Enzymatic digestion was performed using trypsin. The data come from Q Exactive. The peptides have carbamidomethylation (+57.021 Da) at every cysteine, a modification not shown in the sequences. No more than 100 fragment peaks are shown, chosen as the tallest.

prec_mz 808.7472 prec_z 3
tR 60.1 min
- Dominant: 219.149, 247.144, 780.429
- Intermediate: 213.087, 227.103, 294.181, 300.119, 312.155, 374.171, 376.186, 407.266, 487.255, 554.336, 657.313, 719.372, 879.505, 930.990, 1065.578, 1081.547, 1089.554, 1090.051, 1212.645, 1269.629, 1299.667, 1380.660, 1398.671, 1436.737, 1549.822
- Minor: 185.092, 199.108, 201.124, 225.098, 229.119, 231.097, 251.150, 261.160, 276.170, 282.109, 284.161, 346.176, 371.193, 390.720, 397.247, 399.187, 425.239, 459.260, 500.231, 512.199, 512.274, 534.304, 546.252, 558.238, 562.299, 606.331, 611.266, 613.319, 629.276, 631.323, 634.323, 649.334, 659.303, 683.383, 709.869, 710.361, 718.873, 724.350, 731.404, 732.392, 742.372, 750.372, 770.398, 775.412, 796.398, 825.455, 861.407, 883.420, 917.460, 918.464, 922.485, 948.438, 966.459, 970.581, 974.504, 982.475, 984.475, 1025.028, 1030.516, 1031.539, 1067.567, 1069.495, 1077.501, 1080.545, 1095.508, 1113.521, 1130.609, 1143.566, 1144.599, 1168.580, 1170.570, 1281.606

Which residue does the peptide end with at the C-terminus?
K (lysine).

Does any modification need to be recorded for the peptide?
None to report.

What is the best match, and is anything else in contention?
FVETSPDVIHSFWVPEFLFK - very strong, 99%

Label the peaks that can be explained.
y2 294.181 | y3 407.266 | y4 554.336 | y5 683.383 | y6 780.429 | y6++ 390.720 | y7 879.505 | y8 1065.578 | y9 1212.645 | y10 1299.667 | y11 1436.737 | y11++ 718.873 | y12 1549.822 | y12++ 775.412 | y15++ 930.990 | y16++ 974.504 | y17++ 1025.028 | y18++ 1089.554 | b2 247.144 | b3 376.186 | y2-H2O 276.170 | y11-H2O++ 709.869 | y11-NH3++ 710.361 | y18-H2O++ 1080.545 | b5-H2O 546.252 | a2 219.149 | int. SP 185.092 | int. PE-CO 199.108 | int. VE-CO 201.124 | int. PD 213.087 | int. HS 225.098 | int. PE 227.103 | int. VE 229.119 | int. ET 231.097 | int. IH 251.150 | int. FL 261.160 | int. SPD-H2O 282.109 | int. SPD 300.119 | int. PDV 312.155 | int. PEF 374.171 | int. SPDV 399.187 | int. PDVI 425.239 | int. PEFL 487.255 | int. PDVIH 562.299 | int. PEFLF 634.323 | int. PDVIHS 649.334 | y11++ 13C 719.372 | y18++ 13C 1090.051

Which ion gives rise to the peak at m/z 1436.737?
For m/z 1436.737, the assignment is y11: the last 11 residues (HSFWVPEFLFK), charge 1+.

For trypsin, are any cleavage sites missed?
Zero missed sites.

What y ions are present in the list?
y2, y3, y4, y5, y6, y7, y8, y9, y10, y11, y12, y15, y16, y17 and y18.

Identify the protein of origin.
Cytochrome c oxidase subunit 2 (cyoA, Q0RFI0), residues 170 to 189.